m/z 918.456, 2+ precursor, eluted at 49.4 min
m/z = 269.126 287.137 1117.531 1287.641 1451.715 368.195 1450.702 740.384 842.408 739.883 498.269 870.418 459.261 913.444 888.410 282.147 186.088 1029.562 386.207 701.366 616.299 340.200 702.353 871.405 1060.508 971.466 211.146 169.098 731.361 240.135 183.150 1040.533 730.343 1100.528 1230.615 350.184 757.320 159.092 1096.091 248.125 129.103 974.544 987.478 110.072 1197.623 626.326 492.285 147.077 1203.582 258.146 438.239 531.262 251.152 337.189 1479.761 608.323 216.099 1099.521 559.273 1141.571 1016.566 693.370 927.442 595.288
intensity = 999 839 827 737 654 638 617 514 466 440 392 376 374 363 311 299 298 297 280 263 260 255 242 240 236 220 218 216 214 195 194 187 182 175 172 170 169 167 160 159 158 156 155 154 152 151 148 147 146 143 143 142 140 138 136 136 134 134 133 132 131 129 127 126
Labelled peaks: 147.077 = y(1) +Q, 248.125 = y(2) +T, 498.269 = y(4) +HL, 626.326 = y(5) +Q, 842.408 = y(7) +SE, 913.444 = y(8) +A, 1060.508 = y(9) +F, 1117.531 = y(10) +G, 559.273 = y(10)(2+), 1230.615 = y(11) +L, 1287.641 = y(12) +G, 1450.702 = y(13) +Y, 186.088 = b(2) +AN, 287.137 = b(3) +T, 386.207 = b(4) +V, 608.323 = y(5)-18, 1099.521 = y(10)-18, 269.126 = b(3)-18, 368.195 = b(4)-18, 531.262 = b(5)-18, 701.366 = b(7)-18, 702.353 = b(7)-17, 216.099 = int(NT), 251.152 = int(HL), 110.072 = imm(H), 1100.528 = y(10)-18 isotope, 1451.715 = y(13) isotope
Proposed peptide: ANTVYGLGFASEQHLTQ
Confidence: 0.99
Formula: C81H122N22O27
Matched intensity: 55%
Source protein: Homer protein homolog 3 (HOMER3, Q9NSC5)
Observed mass: 1834.897 Da
Residues the ladder does not order: A1-N2, S11-E12, H14-L15

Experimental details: Sample source (organism): Homo sapiens. The fragmentation method was HCD.